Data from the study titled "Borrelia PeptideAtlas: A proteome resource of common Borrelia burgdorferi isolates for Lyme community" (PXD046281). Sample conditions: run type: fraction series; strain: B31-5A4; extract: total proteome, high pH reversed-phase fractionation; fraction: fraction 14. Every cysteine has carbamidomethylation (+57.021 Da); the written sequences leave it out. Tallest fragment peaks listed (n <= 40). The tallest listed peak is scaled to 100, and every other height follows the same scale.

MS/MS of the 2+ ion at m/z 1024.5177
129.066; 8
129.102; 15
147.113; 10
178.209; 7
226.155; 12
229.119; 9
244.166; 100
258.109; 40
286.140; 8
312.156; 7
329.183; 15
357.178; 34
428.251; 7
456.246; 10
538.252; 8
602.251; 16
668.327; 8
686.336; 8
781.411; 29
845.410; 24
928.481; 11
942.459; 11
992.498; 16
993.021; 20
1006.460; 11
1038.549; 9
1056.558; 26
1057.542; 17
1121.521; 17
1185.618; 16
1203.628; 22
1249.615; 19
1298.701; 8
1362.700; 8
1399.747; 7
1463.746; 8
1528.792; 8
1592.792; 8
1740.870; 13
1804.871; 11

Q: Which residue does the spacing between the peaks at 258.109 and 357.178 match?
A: With a residue mass of 99.068, valine (V) matches the gap of 99.069.

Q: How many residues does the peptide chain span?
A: Length: 18 residues.

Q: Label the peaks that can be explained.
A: y1 = 147.113, y2 = 244.166, y7 = 845.410, y9 = 1121.521, y10 = 1249.615, y11 = 1362.700, y12 = 1463.746, y13 = 1592.792, b2 = 129.066, b3 = 258.109, b4 = 357.178, b5 = 456.246, b7 = 686.336, b10 = 1056.558, b11 = 1203.628, b16 = 1804.871, y1-H2O = 129.102, y2-H2O = 226.155, y8-CH4SO = 928.481, y11-CH4SO = 1298.701, y12-CH4SO = 1399.747, y13-CH4SO = 1528.792, b7-H2O = 668.327, b8-H2O = 781.411, b10-H2O = 1038.549, b11-H2O = 1185.618, b16-CH4SO = 1740.870, b17-H2O^2 = 942.459, a4 = 329.183, a5 = 428.251, internal EV = 229.119, internal GEV = 286.140, internal PELM[+15.9949]D = 602.251

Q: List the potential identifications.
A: AGEVVETLKEFPELM[+15.9949]DPK - confident